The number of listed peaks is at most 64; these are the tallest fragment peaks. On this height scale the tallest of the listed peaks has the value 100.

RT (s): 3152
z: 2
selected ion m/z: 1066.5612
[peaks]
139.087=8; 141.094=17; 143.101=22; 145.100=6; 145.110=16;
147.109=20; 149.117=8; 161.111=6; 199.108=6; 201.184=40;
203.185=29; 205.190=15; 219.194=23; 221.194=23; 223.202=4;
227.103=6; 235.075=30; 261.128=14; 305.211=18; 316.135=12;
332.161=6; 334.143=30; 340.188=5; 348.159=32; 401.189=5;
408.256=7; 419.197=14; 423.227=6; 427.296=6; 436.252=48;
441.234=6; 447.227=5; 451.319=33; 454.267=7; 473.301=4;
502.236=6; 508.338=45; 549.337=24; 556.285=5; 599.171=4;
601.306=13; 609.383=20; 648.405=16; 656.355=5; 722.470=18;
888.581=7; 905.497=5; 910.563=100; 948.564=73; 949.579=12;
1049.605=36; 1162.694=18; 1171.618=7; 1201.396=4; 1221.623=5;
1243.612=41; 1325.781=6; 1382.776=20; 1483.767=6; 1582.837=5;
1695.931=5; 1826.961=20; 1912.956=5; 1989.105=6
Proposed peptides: {"VSM(+15.99)LATMGYITPEITGK(+304.21)": 0.80, "VSM(+15.99)LATMGYITPELTGK(+304.21)": 0.20}
The sequence fits with Ile and with Leu.
Precursor neutral mass: 2131.108 Da
What each peak is (best match): 451.319 (y1), 508.338 (y2), 609.383 (y3), 722.470 (y4), 948.564 (y6), 1049.605 (y7), 1162.694 (y8), 1382.776 (y10), 334.143 (b3), 447.227 (b4), 316.135 (b3-H2O), 454.267 (b5-CH4SO), 601.306 (b6-H2O), 332.161 (int M(+15.99)LA), 340.188 (int PEI), 348.159 (int SM(+15.99)L), 419.197 (int SM(+15.99)LA), 441.234 (int ITPE), 305.211 (tag ion)

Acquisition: organism=Prorocentrum donghaiense. The study asks how temperature changes the proteome of the marine dinoflagellate Prorocentrum donghaiense. Cultures were acclimated semi-continuously at 19, 22, 25 and 28 °C, and two biological replicates per temperature were combined in one iTRAQ 8-plex set that was fractionated before LC-MS/MS. The protease used was trypsin. Fragmentation was carried out by HCD, with Q Exactive as the instrument.